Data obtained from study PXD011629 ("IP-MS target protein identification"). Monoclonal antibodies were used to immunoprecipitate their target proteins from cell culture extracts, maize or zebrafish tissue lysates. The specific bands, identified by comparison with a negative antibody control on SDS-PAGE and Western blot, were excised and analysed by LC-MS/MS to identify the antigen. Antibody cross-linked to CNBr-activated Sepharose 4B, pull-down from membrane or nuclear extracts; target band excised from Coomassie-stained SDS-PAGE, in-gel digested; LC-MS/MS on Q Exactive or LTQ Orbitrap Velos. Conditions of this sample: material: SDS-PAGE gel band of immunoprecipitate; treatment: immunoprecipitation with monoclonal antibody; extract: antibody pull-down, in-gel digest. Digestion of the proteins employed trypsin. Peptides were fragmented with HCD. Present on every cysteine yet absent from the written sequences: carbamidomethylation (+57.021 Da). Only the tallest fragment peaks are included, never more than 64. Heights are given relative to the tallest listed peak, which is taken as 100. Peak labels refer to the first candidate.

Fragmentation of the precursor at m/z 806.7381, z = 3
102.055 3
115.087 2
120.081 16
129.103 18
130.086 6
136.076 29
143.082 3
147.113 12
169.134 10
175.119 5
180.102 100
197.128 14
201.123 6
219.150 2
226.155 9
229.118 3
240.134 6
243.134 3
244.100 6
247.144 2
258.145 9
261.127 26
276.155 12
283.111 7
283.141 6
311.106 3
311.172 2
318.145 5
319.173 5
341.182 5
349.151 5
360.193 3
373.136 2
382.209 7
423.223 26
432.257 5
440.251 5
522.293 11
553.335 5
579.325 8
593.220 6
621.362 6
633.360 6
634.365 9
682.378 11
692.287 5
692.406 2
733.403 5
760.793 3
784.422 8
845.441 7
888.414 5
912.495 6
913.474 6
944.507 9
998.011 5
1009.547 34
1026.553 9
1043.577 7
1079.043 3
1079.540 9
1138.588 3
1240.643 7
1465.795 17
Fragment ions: imm. E 102.055, a2 115.087, imm. F 120.081, imm. Y 136.076, b2 143.082, y1 175.119, internal ASV-H2O 240.134, internal ASV 258.145, b4-H2O 283.141, internal PGY 318.145, y3 319.173, b5-H2O 382.209, y4 432.257, y5 579.325, y6 692.406, b9-H2O 784.422, y8 912.495, y9 1009.547, y10 1138.588
Proposed peptides:
#1 AAASVLTTSMVTM[Oxidation]EPGYLFLGSR, probability 70%
#2 AAASVLTTSM[Oxidation]VTMEPGYLFLGSR, probability 20%
Species: Homo sapiens